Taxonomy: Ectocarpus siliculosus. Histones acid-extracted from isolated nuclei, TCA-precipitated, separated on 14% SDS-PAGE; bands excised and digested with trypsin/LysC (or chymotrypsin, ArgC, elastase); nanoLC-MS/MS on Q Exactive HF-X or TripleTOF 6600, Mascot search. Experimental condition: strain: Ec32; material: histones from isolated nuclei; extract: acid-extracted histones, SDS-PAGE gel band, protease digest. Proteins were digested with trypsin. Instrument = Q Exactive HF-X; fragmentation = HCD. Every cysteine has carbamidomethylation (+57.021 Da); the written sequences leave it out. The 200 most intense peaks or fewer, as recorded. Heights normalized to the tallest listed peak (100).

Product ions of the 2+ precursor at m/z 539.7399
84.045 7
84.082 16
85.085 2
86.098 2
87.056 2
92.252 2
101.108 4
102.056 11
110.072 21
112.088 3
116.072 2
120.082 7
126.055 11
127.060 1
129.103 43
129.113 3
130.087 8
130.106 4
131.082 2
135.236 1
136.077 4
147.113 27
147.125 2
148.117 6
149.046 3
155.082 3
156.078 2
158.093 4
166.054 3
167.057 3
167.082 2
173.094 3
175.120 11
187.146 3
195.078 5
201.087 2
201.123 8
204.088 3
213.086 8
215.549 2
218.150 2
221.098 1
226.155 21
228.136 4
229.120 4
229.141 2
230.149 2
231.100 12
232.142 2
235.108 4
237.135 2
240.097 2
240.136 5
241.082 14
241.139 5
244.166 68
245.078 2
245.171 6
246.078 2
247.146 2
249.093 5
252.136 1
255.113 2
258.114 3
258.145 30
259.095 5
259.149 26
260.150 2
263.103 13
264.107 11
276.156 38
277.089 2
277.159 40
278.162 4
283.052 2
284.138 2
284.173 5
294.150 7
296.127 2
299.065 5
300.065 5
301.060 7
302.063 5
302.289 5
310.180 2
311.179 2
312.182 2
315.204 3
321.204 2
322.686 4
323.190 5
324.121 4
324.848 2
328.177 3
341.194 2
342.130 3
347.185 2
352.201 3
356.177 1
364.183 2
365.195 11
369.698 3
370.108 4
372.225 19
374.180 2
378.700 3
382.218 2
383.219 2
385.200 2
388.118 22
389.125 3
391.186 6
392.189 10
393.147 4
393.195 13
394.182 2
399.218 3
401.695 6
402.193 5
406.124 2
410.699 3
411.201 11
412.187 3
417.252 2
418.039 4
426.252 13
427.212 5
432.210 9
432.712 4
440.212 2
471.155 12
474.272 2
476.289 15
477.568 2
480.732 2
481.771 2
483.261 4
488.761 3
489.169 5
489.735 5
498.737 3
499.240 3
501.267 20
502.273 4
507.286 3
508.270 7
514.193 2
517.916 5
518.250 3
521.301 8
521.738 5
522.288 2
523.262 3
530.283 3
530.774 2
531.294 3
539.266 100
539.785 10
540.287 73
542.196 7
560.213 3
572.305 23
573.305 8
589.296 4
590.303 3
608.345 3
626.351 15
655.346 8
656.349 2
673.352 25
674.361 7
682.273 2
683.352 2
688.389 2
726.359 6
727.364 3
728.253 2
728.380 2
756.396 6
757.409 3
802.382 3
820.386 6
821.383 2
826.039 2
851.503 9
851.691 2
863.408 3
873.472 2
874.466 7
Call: EEM[Oxidation]TAEGAPK, 99%
Mods: oxidation on M3; Bonds covered: 8 of 9; Taxon: Ectocarpus siliculosus; Stretches of unproven order: none
Fragment assignments:
84.045,imm. E-H2O
84.082,imm. K-NH3
85.085,imm. K-NH3 M+1
101.108,imm. K
102.056,a1+
129.103,y1-H2O+
130.087,y1-NH3+
130.106,y1-H2O+ M+1
147.113,y1+
148.117,y1+ M+1
226.155,y2-H2O+
231.100,a2+
241.082,b2-H2O+
244.166,y2+
245.171,y2+ M+1
259.095,b2+
315.204,y3+
328.177,y7-H2O++
342.130,b3-CH4SO+
372.225,y4+
378.700,y8-CH4SO++
388.118,b3-H2O+
389.125,b3-H2O+ M+1
401.695,y8-H2O++
402.193,y8-H2O++ M+1
406.124,b3+
410.699,y8++
483.261,y5-H2O+
489.169,b4-H2O+
501.267,y5+
502.273,y5+ M+1
572.305,y6+
573.305,y6+ M+1
655.346,y7-H2O+
656.349,y7-H2O+ M+1
673.352,y7+
674.361,y7+ M+1
802.382,y8-H2O+
820.386,y8+
821.383,y8+ M+1